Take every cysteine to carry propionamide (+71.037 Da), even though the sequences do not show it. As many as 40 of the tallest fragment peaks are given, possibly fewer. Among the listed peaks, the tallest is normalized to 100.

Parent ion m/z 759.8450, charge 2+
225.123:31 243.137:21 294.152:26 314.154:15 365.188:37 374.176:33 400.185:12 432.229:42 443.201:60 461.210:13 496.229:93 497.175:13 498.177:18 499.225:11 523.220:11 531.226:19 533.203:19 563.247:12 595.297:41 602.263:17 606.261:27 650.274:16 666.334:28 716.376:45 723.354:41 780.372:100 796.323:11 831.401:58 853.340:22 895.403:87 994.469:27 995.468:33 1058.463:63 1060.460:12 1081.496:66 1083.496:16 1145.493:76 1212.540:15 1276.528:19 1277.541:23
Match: (carb)-SIMSYNGGAVMAM(ox)K
Estimated confidence: moderate
Fragment assignments:
ion	m/z
y2	294.15
y3	365.19
y4-64	432.23
y4	496.23
y5	595.30
y6	666.33
y8-64	716.38
y7	723.35
y8	780.37
b7	796.32
b8	853.34

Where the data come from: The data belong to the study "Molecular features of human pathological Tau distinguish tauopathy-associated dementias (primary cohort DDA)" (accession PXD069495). Organism: Homo sapiens. Conditions of this sample: material: cerebral cortex; clinical group: Alzheimer disease; extract: sarkosyl-insoluble fraction. Digestion protease: trypsin. The peptides were measured on timsTOF Pro.